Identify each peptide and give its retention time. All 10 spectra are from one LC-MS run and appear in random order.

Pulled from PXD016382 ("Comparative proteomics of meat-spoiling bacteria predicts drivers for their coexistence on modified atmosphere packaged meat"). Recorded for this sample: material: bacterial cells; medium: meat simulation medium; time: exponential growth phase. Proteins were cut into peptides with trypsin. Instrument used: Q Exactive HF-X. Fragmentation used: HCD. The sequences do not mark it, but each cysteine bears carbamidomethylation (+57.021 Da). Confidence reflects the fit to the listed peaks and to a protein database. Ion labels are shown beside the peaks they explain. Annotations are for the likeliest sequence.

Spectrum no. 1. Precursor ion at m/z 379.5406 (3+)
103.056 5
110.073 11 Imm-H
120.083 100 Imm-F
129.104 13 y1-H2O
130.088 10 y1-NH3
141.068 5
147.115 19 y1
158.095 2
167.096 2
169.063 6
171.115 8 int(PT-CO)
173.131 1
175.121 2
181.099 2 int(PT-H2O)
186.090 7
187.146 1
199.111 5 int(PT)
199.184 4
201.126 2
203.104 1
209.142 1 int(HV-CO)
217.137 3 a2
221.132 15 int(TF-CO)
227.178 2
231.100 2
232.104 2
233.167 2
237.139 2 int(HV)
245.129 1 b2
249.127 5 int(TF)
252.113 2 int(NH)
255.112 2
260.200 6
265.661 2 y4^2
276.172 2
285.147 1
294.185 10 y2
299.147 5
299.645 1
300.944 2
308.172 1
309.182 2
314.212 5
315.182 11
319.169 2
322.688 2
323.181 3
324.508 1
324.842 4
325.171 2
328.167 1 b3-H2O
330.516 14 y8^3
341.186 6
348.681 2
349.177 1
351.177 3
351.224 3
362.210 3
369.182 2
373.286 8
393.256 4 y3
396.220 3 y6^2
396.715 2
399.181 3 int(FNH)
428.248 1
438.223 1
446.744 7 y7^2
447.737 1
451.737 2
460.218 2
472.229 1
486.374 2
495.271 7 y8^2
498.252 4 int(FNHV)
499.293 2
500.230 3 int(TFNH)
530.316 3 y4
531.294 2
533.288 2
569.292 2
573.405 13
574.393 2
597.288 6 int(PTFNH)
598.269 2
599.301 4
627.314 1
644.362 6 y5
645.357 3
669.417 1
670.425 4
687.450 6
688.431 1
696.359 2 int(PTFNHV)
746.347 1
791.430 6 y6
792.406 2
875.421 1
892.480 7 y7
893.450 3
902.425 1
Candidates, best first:
1) FPTFNHVFK: 99%
RT: 46.9 min

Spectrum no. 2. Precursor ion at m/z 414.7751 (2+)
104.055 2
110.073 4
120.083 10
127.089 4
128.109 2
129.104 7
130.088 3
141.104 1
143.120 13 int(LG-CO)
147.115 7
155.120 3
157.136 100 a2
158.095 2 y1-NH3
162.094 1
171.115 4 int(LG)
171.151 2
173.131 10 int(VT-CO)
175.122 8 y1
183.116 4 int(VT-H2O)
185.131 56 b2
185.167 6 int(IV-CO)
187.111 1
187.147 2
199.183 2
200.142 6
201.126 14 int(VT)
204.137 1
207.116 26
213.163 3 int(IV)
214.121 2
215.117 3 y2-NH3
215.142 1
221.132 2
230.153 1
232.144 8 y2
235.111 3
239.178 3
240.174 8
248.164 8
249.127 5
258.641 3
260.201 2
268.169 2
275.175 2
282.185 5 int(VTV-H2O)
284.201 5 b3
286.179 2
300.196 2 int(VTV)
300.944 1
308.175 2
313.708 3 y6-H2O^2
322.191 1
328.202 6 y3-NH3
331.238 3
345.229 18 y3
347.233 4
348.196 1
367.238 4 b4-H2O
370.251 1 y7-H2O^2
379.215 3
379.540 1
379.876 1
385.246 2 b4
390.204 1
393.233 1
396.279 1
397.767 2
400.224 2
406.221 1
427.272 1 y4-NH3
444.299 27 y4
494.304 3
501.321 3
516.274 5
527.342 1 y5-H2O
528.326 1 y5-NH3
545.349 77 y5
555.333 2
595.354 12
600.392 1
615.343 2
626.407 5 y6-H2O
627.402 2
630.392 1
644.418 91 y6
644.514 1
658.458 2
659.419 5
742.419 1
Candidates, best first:
1) AIVTVLGR: 99%
RT: 43.9 min

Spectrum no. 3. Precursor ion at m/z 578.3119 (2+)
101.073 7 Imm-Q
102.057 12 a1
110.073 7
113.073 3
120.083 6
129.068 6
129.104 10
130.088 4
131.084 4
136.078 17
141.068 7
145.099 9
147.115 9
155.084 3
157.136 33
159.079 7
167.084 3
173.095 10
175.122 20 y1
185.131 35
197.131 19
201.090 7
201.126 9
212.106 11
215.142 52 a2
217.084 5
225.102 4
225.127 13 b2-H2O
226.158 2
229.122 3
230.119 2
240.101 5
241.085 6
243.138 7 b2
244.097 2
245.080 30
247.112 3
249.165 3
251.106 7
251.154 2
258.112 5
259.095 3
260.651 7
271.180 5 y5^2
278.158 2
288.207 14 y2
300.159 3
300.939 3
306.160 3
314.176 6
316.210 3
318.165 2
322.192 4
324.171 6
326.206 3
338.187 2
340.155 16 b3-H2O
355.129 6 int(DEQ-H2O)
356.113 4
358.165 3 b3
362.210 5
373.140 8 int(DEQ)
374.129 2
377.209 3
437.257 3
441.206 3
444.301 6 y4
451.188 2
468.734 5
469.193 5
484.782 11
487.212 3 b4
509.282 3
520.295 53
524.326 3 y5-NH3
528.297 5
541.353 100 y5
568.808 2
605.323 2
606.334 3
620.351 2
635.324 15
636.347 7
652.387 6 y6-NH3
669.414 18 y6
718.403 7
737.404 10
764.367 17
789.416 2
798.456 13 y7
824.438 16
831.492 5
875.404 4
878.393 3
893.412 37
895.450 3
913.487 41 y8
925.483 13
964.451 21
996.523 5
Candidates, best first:
1) EIDEQPGVIR: 99%
Probable co-eluting peptide: GTATSTNSFIR (2+, m/z 577.80): 159.079 = b2; 230.119 = b3; 737.404 = y6; 824.438 = y7; 925.483 = y8; 996.523 = y9
RT: 36.1 min

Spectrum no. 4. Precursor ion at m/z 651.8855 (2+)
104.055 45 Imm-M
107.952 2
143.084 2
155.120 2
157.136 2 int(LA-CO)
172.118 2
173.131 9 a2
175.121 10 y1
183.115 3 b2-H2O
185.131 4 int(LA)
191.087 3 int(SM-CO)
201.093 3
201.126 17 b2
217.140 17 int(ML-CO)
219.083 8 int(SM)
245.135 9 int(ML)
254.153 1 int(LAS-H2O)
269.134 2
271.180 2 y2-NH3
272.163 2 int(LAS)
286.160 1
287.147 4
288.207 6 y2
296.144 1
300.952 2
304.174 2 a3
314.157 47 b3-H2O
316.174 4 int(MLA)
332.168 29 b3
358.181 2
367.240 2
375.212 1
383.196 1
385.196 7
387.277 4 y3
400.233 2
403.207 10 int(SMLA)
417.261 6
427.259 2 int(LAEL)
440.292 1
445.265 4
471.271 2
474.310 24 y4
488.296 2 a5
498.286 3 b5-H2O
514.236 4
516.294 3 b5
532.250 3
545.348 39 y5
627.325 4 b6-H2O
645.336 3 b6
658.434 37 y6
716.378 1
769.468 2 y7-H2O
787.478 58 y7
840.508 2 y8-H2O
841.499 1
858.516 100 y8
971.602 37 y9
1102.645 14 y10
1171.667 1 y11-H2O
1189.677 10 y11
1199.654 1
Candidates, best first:
1) LSMLAELASVLR: 99%
RT: 69.3 min

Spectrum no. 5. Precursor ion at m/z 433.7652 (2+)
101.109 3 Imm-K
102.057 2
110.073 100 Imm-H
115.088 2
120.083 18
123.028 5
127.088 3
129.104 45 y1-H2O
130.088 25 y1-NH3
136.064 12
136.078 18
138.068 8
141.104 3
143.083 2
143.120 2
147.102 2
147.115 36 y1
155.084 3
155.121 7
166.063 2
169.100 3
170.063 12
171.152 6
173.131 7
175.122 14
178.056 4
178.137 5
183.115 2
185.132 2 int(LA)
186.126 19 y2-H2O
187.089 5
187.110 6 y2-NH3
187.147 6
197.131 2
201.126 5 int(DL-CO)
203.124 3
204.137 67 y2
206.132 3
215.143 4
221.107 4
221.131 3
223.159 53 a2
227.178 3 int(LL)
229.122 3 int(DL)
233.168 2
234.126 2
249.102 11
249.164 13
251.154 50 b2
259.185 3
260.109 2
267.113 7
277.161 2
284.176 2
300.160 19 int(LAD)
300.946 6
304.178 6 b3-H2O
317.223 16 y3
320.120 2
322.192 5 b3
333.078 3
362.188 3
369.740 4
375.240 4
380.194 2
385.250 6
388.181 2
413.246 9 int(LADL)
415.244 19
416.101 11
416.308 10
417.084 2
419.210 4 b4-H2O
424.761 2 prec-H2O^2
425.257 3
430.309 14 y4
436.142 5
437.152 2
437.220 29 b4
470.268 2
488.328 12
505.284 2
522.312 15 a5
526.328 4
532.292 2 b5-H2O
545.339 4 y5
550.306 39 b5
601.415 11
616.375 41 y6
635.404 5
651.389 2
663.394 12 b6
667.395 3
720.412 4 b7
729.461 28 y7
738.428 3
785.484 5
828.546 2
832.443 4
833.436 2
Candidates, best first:
1) HLADLLGK: 99%
RT: 44.2 min

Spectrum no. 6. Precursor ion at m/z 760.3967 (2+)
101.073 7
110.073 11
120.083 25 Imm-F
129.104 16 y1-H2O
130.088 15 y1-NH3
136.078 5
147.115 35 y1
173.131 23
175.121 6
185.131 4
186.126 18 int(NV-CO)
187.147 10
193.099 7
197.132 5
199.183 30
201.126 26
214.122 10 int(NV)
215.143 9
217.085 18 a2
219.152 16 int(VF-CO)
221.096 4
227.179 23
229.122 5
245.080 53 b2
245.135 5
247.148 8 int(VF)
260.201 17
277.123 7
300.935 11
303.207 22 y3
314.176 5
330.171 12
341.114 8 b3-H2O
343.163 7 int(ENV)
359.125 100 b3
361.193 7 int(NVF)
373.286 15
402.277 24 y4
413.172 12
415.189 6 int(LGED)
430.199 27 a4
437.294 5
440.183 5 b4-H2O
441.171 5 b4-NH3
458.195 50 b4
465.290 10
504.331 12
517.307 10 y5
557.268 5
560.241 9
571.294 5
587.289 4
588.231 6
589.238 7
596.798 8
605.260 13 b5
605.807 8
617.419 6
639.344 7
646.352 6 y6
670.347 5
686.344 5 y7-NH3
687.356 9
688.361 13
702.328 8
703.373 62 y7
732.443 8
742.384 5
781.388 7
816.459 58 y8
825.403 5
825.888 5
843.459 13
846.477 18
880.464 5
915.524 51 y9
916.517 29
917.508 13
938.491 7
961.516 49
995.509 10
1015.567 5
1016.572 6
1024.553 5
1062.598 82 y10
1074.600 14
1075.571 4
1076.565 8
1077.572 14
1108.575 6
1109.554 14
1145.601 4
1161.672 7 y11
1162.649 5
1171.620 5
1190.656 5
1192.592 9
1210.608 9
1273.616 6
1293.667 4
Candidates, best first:
1) DENVFVLGEDVGVK: 99%
RT: 55.9 min

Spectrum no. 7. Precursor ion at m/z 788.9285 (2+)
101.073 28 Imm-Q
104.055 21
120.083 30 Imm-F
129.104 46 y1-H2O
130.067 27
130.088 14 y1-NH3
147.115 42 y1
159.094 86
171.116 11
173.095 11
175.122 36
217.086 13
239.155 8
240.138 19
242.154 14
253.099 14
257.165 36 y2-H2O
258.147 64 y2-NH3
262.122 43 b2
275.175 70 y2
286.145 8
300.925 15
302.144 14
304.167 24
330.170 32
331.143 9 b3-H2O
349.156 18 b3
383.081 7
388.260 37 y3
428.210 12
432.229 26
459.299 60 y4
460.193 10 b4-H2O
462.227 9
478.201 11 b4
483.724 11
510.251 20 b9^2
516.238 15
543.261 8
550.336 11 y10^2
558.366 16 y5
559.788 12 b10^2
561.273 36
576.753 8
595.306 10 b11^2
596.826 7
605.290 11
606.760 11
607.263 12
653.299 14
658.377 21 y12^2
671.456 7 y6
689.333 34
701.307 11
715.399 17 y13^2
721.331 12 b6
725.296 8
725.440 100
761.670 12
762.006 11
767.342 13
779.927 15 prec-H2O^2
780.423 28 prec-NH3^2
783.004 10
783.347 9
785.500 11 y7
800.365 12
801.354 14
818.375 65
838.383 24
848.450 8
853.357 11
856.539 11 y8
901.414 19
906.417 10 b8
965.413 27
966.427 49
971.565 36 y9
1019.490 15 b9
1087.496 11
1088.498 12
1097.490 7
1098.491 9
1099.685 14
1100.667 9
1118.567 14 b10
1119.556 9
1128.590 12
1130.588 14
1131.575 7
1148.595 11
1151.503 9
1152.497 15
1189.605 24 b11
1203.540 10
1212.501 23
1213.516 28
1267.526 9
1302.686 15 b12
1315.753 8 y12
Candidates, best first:
1) FNSEKDANLVAIQK: 99%
Probable co-eluting peptide: IGETHDGGAQMDWM[Oxidation]EQEQER (3+, m/z 788.34): 171.116 = b2; 175.122 = y1; 304.167 = y2; 432.229 = y3; 561.273 = y4; 653.299 = b6; 689.333 = y5; 767.342 = b8; 818.375 = y6; 838.383 = b9; 965.413 = y7; 1097.490 = b11; 1151.503 = y8
RT: 37.6 min

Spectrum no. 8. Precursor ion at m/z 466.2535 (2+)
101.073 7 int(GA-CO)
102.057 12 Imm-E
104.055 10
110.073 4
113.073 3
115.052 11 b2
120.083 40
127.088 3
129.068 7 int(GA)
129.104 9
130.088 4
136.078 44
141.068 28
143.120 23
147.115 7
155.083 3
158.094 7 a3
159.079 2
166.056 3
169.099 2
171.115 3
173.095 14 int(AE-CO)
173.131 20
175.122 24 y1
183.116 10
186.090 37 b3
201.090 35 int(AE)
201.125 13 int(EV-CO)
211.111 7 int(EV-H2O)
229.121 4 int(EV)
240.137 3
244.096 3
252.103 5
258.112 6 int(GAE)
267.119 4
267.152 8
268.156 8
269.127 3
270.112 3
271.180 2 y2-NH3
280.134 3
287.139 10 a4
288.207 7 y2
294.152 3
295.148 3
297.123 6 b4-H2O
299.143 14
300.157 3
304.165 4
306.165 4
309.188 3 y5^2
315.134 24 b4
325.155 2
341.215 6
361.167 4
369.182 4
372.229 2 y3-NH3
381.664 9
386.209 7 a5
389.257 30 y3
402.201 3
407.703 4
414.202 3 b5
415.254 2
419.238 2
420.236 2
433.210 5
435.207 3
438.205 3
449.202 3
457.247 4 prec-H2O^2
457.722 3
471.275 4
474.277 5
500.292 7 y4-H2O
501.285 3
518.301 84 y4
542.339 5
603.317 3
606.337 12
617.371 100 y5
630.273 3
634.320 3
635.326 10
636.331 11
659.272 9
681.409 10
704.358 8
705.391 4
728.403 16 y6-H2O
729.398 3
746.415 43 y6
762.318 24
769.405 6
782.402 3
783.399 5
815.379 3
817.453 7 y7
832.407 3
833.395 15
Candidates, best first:
1) GGAEVETLR: 99%
RT: 31.3 min

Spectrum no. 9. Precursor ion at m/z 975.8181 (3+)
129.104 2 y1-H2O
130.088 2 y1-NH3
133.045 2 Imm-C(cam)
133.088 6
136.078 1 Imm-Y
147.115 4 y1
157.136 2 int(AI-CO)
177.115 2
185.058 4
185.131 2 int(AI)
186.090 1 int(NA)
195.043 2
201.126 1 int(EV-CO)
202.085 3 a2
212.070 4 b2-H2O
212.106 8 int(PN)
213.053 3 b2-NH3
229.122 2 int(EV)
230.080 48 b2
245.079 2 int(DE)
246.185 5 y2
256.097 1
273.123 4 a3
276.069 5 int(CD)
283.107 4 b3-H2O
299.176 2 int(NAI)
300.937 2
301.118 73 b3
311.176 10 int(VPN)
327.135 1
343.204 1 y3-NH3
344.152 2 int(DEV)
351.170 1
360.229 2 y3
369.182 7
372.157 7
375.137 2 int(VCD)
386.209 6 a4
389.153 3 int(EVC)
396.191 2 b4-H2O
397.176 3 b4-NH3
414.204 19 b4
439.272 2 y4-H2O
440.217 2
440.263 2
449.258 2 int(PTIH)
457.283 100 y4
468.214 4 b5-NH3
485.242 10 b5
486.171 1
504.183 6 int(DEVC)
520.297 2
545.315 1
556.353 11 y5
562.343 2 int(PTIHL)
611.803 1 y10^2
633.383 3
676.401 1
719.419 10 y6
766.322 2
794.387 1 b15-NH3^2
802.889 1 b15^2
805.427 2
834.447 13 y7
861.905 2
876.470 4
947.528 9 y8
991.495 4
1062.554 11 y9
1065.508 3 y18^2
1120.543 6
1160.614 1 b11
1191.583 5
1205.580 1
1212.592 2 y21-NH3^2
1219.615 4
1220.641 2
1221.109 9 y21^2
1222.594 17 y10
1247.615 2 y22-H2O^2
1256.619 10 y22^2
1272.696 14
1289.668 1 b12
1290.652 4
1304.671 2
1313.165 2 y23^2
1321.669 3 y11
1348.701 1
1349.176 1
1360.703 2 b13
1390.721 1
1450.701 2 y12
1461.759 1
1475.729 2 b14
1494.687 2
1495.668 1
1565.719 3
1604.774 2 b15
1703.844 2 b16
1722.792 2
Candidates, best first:
1) DNAIAPTIHLNEADEVCDLDYVPNVK: 99%
RT: 54.8 min

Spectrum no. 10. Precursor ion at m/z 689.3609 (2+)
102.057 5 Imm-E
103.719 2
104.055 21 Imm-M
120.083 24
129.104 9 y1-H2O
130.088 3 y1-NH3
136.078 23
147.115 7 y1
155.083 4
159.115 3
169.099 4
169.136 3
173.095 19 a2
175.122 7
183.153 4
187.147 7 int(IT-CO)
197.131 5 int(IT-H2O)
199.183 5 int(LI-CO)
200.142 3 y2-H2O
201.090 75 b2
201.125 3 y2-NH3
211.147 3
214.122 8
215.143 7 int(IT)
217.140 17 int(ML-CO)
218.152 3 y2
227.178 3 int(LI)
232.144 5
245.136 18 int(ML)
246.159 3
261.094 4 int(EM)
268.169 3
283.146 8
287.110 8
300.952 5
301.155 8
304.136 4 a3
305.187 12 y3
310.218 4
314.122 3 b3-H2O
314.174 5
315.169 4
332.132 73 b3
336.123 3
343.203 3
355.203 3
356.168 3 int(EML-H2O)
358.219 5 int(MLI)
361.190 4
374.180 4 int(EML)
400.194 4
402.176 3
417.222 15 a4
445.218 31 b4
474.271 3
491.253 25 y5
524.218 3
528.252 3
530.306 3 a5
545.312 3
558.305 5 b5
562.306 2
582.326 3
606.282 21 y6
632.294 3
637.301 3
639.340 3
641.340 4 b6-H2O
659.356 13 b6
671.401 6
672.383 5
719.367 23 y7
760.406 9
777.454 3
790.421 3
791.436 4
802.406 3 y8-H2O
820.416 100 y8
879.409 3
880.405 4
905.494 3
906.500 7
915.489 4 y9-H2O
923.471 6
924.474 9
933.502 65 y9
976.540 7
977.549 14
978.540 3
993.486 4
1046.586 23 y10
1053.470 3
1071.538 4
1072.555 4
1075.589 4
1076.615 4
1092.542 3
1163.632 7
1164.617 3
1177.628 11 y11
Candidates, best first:
1) AEMLITIDGESAK: 99%
Probable co-eluting peptide: EEHQIANGLFYTGQLEGR (3+, m/z 688.01): 175.122 = y1; 232.144 = y2; 361.190 = y3; 474.271 = y4; 524.218 = b4; 637.301 = b5; 760.406 = y7; 879.409 = b8; 923.471 = y8
RT: 48.8 min